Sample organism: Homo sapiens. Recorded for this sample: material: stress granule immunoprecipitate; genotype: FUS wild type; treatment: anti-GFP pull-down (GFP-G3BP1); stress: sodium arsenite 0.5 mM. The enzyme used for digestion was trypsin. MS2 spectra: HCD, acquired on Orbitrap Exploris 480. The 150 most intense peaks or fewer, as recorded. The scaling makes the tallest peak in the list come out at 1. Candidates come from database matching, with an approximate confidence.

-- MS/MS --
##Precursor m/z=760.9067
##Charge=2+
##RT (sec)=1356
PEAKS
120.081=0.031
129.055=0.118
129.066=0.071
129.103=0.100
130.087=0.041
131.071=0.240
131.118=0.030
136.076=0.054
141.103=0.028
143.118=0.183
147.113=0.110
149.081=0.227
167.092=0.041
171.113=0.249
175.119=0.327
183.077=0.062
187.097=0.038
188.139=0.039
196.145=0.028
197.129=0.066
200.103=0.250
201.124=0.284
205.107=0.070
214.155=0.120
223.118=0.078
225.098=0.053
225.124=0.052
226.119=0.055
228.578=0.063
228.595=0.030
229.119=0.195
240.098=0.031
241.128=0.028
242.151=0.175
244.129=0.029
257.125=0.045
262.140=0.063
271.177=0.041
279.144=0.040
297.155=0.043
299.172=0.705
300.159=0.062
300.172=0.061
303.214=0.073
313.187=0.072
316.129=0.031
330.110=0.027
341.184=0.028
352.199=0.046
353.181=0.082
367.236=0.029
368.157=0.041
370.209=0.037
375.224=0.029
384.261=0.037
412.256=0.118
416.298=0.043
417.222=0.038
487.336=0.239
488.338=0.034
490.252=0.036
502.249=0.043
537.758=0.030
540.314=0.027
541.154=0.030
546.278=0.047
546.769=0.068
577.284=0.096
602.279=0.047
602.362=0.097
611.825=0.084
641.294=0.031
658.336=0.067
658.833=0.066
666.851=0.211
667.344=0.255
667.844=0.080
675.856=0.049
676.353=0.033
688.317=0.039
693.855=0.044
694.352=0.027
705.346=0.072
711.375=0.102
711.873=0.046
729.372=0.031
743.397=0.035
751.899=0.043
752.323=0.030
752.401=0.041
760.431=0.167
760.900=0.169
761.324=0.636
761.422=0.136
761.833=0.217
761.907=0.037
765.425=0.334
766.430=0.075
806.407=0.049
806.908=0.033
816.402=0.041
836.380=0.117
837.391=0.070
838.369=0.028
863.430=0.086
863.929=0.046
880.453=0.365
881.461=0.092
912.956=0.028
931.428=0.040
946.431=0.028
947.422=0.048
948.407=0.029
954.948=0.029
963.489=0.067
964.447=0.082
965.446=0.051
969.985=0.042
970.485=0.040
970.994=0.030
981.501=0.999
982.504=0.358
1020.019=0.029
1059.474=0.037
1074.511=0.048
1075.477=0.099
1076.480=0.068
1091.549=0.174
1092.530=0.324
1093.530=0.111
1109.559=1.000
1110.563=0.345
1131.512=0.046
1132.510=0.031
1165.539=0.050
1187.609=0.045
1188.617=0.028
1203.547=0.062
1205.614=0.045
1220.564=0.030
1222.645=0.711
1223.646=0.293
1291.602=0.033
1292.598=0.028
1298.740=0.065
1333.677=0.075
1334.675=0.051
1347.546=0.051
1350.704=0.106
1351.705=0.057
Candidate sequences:
* VAQLQTDYDALKR	confident, 99%
Calculated mass: 1519.7995 Da; Precursor mass error: -0.4 ppm; Cleavages seen: 12 of 12; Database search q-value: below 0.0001; From protein: Centrosomal protein of 135 kDa (CEP135, Q66GS9); Residues: 1086-1098; Neutral mass: 1519.799 Da; Stretches of unproven order: none
Marked peaks:
175.12,y1
303.21,y2
416.30,y3
487.34,y4
602.36,y5
765.43,y6
880.45,y7
981.50,y8
1109.56,y9
1222.65,y10
611.83,y10++
1350.70,y11
675.86,y11++
711.38,y12++
171.11,b2
299.17,b3
412.26,b4
540.31,b5
863.43,y7-NH3
963.49,y8-H2O
1091.55,y9-H2O
1092.53,y9-NH3
546.28,y9-H2O++
546.77,y9-NH3++
1205.61,y10-NH3
1333.68,y11-NH3
666.85,y11-H2O++
667.34,y11-NH3++
143.12,a2
271.18,a3
384.26,a4
751.90,prec-H2O++
200.10,internal-AQ
214.16,internal-QL-CO
242.15,internal-QL
313.19,internal-AQL
370.21,internal-QLQ
136.08,immonium Y
300.17,b3 iso1
488.34,y4 iso1
667.84,y11-NH3++ iso1
676.35,y11++ iso1
711.87,y12++ iso1
752.40,prec-H2O++ iso1
766.43,y6 iso1
881.46,y7 iso1
982.50,y8 iso1
1093.53,y9-NH3 iso1
1110.56,y9 iso1
1223.65,y10 iso1
1334.68,y11-NH3 iso1
1351.71,y11 iso1